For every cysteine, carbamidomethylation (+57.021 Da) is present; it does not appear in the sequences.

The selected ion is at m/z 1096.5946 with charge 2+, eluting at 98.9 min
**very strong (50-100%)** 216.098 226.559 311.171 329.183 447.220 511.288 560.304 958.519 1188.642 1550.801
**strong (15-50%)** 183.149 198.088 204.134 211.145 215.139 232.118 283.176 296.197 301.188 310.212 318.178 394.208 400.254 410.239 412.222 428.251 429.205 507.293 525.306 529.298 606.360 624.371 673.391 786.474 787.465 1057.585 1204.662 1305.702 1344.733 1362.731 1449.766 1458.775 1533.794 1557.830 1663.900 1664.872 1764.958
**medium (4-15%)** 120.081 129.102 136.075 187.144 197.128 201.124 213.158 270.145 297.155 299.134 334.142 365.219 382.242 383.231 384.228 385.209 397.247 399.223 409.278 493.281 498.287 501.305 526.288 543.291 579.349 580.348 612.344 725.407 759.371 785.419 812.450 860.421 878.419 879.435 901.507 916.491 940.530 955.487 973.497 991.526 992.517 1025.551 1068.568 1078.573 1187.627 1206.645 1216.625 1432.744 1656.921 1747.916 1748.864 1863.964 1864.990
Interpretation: GGTLVTITSGTFVGDLLIENGK
How sure: medium
Next best: GGTLVTITSGTFVGDILIENGK - very low
Measured neutral mass: 2191.175 Da
Fragment assignments (best match): y15 at 1550.801 | y9 at 958.519 | b4 at 329.183 | y4 at 447.220 | b4-H2O at 311.171 | y5 at 560.304 | b6-H2O at 511.288 | b3 at 216.098 | y13 at 1362.731 | y14 at 1449.766 | y3 at 318.178 | y7 at 786.474 | y17 at 1764.958 | y10 at 1057.585 | y11 at 1204.662 | y6 at 673.391 | b5-H2O at 410.239 | b7-H2O at 624.371 | b6 at 529.298 | a4 at 301.188 | y16 at 1663.900 | b5 at 428.251 | y4-H2O at 429.205 | int(TL) at 215.139 | b3-H2O at 198.088 | y12 at 1305.702 | a5 at 400.254 | y2 at 204.134 | y15-NH3 at 1533.794 | y13-H2O at 1344.733 | int(TL-CO) at 187.144 | y1-H2O at 129.102 | y17-NH3 at 1747.916 | int(TL-H2O) at 197.128 | int(GDLL) at 399.223 | y8 at 901.507 | int(VT) at 201.124 | int(LV) at 213.158 | y14-NH3 at 1432.744 | immonium F at 120.081 | a6 at 501.305 | y11-NH3 at 1187.627 | int(VGDL) at 385.209 | b9-H2O at 812.450

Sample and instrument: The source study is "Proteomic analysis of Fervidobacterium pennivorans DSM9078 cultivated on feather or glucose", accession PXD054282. In terms of species, the sample is from Fervidobacterium pennivorans DSM 9078. Protease used: trypsin. The data come from Orbitrap Exploris 480.